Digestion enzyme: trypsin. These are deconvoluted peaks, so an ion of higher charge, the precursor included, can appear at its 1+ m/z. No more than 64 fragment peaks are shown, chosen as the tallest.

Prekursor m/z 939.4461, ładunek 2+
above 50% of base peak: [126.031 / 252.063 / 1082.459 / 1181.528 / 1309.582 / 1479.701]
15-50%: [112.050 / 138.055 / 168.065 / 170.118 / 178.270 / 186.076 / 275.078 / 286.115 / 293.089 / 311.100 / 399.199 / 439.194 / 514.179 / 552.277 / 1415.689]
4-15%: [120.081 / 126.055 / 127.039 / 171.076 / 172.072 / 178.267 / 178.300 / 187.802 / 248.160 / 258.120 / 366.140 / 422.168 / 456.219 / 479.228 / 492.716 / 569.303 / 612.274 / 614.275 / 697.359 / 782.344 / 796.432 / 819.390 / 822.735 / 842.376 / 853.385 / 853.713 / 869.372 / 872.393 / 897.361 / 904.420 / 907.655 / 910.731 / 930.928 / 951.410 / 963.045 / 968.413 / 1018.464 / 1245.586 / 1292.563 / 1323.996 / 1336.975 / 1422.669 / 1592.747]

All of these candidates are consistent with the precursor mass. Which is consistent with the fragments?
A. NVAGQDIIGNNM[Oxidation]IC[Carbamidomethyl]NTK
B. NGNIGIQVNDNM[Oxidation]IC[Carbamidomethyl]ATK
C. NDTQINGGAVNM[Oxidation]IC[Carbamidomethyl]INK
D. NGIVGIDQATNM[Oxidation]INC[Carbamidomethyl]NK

Result: B, NGNIGIQVNDNM[Oxidation]IC[Carbamidomethyl]ATK. Looking at matched b and y ions, we get 2 for A, 16 for B, 0 for C and 1 for D.

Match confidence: almost certain, 99%
Peak labels: 1082.459 [y9], 1309.582 [y11], 1479.701 [y13], 1181.528 [y10], 286.115 [b3], 1415.689 [y13-CH4SO], 439.194 [b5-NH3], 552.277 [b6-NH3], 399.199 [b4], 172.072 [b2], 456.219 [b5], 1018.464 [y9-CH4SO], 479.228 [y4], 1245.586 [y11-CH4SO], 1292.563 [y11-NH3], 930.928 [prec-NH3++], 258.120 [a3], 569.303 [b6], 853.385 [y7], 968.413 [y8], 1422.669 [y12], 904.420 [y8-CH4SO], 248.160 [y2], 697.359 [b7], 796.432 [b8]